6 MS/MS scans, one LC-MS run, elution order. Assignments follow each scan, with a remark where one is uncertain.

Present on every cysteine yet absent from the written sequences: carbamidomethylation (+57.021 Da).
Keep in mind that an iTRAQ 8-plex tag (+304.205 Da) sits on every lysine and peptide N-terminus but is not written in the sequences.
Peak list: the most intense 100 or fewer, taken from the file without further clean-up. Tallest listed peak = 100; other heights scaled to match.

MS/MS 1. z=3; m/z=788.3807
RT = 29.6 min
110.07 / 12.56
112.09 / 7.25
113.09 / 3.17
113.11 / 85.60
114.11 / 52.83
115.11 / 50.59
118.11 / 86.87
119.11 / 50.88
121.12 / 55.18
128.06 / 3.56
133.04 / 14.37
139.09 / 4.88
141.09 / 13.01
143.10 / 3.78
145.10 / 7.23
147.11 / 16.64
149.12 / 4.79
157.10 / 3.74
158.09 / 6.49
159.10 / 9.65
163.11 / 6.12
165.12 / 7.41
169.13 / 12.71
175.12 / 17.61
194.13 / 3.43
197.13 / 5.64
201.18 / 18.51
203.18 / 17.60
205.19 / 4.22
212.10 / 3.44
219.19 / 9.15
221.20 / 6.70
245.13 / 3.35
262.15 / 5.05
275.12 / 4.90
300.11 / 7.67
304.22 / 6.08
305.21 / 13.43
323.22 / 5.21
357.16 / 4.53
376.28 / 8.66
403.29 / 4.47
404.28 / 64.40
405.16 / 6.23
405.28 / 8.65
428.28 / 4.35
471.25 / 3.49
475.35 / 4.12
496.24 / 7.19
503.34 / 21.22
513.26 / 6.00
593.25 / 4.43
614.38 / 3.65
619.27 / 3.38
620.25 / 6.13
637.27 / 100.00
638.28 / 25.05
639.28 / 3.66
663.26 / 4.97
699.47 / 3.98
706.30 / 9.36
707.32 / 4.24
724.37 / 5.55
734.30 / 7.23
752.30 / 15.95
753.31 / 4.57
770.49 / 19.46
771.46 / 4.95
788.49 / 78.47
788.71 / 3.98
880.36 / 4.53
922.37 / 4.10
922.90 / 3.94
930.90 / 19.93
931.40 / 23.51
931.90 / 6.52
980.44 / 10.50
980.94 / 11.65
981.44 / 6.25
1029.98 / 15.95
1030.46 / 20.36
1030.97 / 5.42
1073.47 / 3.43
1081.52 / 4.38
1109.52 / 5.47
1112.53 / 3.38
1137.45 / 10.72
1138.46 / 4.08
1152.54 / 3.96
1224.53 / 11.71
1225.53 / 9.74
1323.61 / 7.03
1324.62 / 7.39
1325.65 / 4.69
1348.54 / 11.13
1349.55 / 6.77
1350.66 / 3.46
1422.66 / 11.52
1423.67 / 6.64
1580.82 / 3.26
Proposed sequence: VVPVCRPNPCQN[Deamidated]GGTCSR (confidence 0.99)
Formula: C88[13C]7H159N32[15N]O31S3
Monoisotopic mass: 2362.1247 Da
Mass error: -1.9 ppm
Peak labels:
ion	m/z
immonium R-NH3	112.09
reporter ion	113.11
reporter ion	114.11
reporter ion	115.11
reporter ion	118.11
reporter ion	119.11
reporter ion	121.12
immonium C(cam)	133.04
y1-NH3	158.09
internal-VP-CO	169.13
y1	175.12
internal-VP	197.13
internal-PN	212.10
y2-NH3	245.13
y2	262.15
a1	376.28
b1	404.28
y3-NH3	405.16
b1 13C	405.28
a2	475.35
b2	503.34
internal-PVCR	513.26
y6-H2O	619.27
y6-NH3	620.25
y6	637.27
y6 13C	638.28
y6 13C2	639.28
b4	699.47
y7-H2O	734.30
y7	752.30
y7 13C	753.31
y8	880.36
y16-NH3^2	922.37
y16^2	930.90
y16^2 13C	931.40
y16^2 13C2	931.90
y17^2	980.44
y17^2 13C	980.94
y17^2 13C2	981.44
y10	1137.45
y10 13C	1138.46
y12	1348.54
y12 13C	1349.55

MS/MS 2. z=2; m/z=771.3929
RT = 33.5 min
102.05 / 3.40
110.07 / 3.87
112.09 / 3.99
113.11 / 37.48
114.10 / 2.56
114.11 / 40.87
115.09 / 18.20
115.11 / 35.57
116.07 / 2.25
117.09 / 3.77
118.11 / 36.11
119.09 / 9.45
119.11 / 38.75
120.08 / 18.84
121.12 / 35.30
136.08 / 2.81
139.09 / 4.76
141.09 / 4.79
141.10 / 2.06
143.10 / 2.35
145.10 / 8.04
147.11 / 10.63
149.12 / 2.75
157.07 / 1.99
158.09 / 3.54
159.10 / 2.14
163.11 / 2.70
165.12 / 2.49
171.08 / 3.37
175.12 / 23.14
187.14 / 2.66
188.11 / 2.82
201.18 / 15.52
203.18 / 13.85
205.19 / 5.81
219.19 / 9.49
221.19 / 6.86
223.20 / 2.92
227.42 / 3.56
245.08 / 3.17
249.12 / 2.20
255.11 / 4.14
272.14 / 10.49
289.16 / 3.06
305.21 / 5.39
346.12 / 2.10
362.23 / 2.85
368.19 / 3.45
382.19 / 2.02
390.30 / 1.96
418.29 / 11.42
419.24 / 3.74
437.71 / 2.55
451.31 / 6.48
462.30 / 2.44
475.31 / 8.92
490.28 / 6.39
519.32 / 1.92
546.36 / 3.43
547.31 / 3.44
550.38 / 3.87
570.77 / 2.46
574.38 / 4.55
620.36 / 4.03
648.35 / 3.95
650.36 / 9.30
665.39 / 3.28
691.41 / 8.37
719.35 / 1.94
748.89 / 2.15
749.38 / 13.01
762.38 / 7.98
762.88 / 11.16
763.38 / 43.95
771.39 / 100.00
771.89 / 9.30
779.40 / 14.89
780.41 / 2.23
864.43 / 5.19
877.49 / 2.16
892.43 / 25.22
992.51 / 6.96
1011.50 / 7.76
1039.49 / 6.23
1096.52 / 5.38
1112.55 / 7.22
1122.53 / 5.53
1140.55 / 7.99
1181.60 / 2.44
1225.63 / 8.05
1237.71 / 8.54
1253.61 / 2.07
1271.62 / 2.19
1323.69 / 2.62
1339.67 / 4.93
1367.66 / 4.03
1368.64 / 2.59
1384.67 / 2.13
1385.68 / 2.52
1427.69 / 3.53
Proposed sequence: no peptide assigned

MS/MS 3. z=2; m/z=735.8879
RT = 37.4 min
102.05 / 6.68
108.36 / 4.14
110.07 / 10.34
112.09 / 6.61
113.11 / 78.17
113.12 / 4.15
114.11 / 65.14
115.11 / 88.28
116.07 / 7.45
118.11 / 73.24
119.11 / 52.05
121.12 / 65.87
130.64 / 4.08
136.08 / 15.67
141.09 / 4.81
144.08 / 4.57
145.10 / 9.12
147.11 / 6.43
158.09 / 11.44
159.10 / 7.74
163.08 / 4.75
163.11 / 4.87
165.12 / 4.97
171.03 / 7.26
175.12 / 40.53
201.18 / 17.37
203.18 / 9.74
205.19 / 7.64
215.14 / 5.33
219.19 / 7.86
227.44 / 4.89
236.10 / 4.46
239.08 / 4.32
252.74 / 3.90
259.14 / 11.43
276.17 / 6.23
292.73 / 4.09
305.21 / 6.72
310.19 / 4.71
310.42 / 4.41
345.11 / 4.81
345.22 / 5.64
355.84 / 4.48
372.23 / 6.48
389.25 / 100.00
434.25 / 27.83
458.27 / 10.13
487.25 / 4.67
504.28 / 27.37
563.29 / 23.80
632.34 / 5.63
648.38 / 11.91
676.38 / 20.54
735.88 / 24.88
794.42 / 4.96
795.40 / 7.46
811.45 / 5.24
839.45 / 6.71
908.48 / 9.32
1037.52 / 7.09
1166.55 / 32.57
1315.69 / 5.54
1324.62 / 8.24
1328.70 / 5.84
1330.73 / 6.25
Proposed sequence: EELYQN[Deamidated]LTR (confidence 0.99)
Formula: C57[13C]7H103N16[15N]O22
Monoisotopic mass: 1469.7669 Da
Mass error: -3.8 ppm
Peak labels:
ion	m/z
immonium E	102.05
immonium R-NH3	112.09
reporter ion	113.11
reporter ion	113.12
reporter ion	114.11
reporter ion	115.11
reporter ion	118.11
reporter ion	119.11
reporter ion	121.12
immonium Y	136.08
y1-NH3	158.09
y1	175.12
internal-LT	215.14
y2-NH3	259.14
y2	276.17
y3-NH3	372.23
y3	389.25
b1	434.25
y4-NH3	487.25
y4	504.28
b2	563.29
y5	632.34
a3	648.38
b3	676.38
y6	795.40
a4	811.45
b4	839.45
y7	908.48
y8	1037.52

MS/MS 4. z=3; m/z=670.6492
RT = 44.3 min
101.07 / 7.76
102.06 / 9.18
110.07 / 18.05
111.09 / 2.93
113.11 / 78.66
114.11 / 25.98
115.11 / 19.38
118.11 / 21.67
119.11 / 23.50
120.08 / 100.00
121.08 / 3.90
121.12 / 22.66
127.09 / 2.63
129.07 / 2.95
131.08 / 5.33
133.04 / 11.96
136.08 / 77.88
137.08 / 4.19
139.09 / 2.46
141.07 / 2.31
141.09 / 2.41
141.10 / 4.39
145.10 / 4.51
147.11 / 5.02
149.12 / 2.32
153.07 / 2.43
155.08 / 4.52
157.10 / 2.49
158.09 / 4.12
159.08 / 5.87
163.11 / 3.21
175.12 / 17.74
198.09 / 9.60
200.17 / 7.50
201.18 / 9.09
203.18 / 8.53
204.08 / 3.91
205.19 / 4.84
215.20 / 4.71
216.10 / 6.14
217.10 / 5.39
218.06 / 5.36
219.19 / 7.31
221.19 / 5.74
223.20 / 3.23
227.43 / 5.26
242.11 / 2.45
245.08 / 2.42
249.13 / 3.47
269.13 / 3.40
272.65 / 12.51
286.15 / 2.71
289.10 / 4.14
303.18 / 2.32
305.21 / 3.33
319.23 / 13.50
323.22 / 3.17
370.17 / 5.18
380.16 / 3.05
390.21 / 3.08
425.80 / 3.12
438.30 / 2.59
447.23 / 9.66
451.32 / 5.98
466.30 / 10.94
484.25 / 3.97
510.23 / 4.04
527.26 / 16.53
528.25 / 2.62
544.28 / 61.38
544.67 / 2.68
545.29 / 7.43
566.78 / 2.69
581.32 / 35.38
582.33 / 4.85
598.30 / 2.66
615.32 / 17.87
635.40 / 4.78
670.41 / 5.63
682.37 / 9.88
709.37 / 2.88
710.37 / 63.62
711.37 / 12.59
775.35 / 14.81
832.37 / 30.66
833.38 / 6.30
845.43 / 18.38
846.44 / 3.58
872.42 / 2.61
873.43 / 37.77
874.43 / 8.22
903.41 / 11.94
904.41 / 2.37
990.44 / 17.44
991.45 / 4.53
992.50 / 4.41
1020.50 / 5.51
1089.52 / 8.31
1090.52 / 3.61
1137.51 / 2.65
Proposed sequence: no confident match

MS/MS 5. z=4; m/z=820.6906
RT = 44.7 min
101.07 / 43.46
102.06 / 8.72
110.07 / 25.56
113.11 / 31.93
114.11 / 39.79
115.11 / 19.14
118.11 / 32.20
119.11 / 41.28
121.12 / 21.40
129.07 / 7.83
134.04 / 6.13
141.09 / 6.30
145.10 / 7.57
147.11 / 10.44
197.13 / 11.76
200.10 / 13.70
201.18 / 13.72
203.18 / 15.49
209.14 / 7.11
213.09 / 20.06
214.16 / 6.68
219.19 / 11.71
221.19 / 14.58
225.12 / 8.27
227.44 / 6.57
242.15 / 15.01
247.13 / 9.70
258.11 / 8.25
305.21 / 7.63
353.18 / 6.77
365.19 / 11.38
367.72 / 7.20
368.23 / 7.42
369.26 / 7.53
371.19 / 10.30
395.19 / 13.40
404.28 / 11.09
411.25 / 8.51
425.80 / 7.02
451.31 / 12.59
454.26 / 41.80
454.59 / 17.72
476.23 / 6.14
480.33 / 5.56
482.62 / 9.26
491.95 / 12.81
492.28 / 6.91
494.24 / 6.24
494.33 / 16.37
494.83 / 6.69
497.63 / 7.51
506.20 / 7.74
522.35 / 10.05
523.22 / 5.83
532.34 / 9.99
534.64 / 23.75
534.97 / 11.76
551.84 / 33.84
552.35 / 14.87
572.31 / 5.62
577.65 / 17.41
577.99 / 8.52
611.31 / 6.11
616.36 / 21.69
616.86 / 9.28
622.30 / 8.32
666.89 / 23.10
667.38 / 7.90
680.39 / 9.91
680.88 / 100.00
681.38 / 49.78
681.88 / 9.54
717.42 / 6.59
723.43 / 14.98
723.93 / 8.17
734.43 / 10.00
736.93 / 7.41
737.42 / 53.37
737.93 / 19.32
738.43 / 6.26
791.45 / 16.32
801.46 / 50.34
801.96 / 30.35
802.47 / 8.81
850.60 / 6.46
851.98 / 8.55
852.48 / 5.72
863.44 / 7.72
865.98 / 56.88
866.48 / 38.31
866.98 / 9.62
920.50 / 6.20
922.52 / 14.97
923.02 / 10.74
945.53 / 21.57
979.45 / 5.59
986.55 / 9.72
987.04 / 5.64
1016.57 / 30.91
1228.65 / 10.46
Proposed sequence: KLHDEEIQELQAQIQEQHVQID (confidence 0.99)
Formula: C128[13C]14H231N39[15N]2O47
Monoisotopic mass: 3278.7356 Da
Mass error: -0.7 ppm
Specificity: one end was not made by the enzyme
Peak labels:
ion	m/z
immonium Q	101.07
immonium E	102.06
immonium H	110.07
reporter ion	113.11
reporter ion	114.11
reporter ion	115.11
reporter ion	118.11
reporter ion	119.11
reporter ion	121.12
y1	134.04
internal-QA	200.10
internal-IQ-CO	214.16
internal-IQ	242.15
y2	247.13
internal-QE	258.11
tag ion	305.21
internal-EIQ-H2O	353.18
internal-QHV	365.19
b4^3	368.23
b1^2	369.26
internal-EIQ	371.19
b5^3	411.25
b2^2	425.80
b6^3	454.26
b6^3 13C	454.59
b7^3	491.95
b7^3 13C	492.28
b3^2	494.33
b3^2 13C	494.83
internal-QEQH	523.22
b8^3	534.64
b8^3 13C	534.97
b4^2	551.84
b4^2 13C	552.35
b9^3	577.65
b9^3 13C	577.99
y5	611.31
b5^2	616.36
b5^2 13C	616.86
b6^2	680.88
b6^2 13C	681.38
b6^2 13C2	681.88
b7^2	737.42
b8^2	801.46
b8^2 13C	801.96
b8^2 13C2	802.47
b2	850.60
b9^2	865.98
b9^2 13C	866.48
b9^2 13C2	866.98
b10^2	922.52
b10^2 13C	923.02
y8-NH3	979.45
b11^2	986.55

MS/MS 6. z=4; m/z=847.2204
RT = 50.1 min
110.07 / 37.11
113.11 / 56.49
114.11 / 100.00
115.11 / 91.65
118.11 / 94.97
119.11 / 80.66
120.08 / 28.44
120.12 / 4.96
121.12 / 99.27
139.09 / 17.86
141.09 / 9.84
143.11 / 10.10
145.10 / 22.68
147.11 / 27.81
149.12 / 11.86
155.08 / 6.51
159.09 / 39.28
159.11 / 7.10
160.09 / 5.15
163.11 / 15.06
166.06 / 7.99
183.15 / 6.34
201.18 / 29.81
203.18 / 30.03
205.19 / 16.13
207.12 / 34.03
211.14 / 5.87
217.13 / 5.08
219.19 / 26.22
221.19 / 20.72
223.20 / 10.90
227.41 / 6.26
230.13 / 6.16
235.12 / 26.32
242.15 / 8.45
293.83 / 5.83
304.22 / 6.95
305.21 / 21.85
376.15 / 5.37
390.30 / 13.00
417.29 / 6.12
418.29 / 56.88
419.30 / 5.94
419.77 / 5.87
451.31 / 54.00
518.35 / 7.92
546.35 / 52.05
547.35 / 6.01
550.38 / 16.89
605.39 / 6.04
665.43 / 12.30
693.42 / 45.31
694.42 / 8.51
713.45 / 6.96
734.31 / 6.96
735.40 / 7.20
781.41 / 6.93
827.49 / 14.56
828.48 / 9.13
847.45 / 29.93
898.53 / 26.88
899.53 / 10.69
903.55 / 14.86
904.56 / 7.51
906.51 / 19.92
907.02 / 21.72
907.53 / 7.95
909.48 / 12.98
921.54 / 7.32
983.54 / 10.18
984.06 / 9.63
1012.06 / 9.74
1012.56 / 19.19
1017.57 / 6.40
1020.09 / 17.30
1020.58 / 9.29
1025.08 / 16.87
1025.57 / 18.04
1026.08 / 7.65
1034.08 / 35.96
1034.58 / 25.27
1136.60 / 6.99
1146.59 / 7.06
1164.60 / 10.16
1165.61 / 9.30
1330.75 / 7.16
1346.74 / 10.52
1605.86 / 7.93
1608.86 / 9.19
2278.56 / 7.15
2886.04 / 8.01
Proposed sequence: LQFPLPTSQRPLEPGTPHWANYVK with an M+1 precursor (confidence 0.99)
Formula: C144[13C]14H242N40[15N]2O40
Monoisotopic mass: 3383.8604 Da
Peak labels:
ion	m/z
immonium H	110.07
reporter ion	113.11
reporter ion	114.11
reporter ion	115.11
reporter ion	118.11
reporter ion	119.11
reporter ion	120.12
reporter ion	121.12
internal-PG	155.08
immonium W	159.09
internal-PL-CO	183.15
internal-PL	211.14
tag ion	305.21
a1	390.30
b1	418.29
b1 13C	419.30
y1	451.31
a2	518.35
b2	546.35
y2	550.38
a3	665.43
b3	693.42
b3 13C	694.42
y3	713.45
y4	827.49
y4 13C	828.48
y5	898.53
y5 13C	899.53
b5	903.55
b5 13C	904.56
b13^2	906.51
b15^2	983.54
b16-H2O^2	1025.08
b16^2	1034.08
b16^2 13C	1034.58
y21^2	1346.74

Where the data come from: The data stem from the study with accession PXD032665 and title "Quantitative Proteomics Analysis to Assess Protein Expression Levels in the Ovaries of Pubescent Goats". Species sampled: Capra hircus. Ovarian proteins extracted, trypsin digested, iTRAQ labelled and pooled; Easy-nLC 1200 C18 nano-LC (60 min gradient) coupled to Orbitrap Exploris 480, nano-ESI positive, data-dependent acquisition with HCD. Proteins were digested with trypsin.